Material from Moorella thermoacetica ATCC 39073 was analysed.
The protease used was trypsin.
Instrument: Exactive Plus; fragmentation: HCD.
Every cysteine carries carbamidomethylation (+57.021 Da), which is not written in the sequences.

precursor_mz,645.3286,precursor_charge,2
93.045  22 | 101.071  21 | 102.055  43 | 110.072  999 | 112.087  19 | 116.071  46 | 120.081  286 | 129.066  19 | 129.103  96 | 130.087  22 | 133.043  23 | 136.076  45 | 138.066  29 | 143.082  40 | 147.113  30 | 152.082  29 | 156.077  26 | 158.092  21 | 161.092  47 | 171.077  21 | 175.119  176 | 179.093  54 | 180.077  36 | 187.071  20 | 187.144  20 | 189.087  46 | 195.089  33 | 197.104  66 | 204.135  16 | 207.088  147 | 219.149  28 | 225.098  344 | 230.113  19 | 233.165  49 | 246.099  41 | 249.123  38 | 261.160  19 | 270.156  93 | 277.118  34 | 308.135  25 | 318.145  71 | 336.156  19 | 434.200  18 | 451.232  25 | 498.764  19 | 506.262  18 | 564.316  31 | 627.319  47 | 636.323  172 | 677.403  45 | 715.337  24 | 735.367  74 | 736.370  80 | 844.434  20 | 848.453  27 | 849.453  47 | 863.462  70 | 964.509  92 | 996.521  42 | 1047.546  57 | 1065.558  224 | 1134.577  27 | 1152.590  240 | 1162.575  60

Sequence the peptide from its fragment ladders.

In neutral form, the 2+ precursor at m/z 645.3286 has a mass of 1288.643 Da.

y ladder (C-terminus first), start = water + proton (19.018):
y1 175.119: +156.101 = R
y3 451.232: +276.113 = a gap that fits E + F (order open)
y4 564.316: +113.084 = L/I
y5 677.403: +113.087 = L/I
y7 863.462: +186.059 = a gap that fits A + D, or E + G (order open)
y8 964.509: +101.047 = T
y9 1065.558: +101.049 = T
y10 1152.590: +87.032 = S
From the end of the y ladder to the whole peptide (MH+): 137.06 = H

Combined: HSTT{186.059}LL{276.113}R. These steps give only the mass of each gap. Mass does not tell L from I, so L stands for either.

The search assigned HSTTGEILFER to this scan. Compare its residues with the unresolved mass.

Gap 186.059 -> GE (186.064)
Gap 276.113 -> FE (276.111)
Total: 1288.641 Da calculated, 1288.643 Da from the precursor.

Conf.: very strong
Explained peaks:
102.055  immonium E
110.072  immonium H
112.087  immonium R-NH3
120.081  immonium F
158.092  y1-NH3
161.092  internal ST-CO
171.077  internal ST-H2O
175.119  y1
187.071  internal GE
189.087  internal ST
197.104  a2
207.088  b2-H2O
225.098  b2
233.165  internal LF-CO
249.123  internal FE-CO
261.160  internal LF
277.118  internal FE
308.135  b3-H2O
434.200  y3-NH3
451.232  y3
564.316  y4
636.323  p-H2O^2+
677.403  y5
863.462  y7
964.509  y8
1047.546  y9-H2O
1065.558  y9
1134.577  y10-H2O
1152.590  y10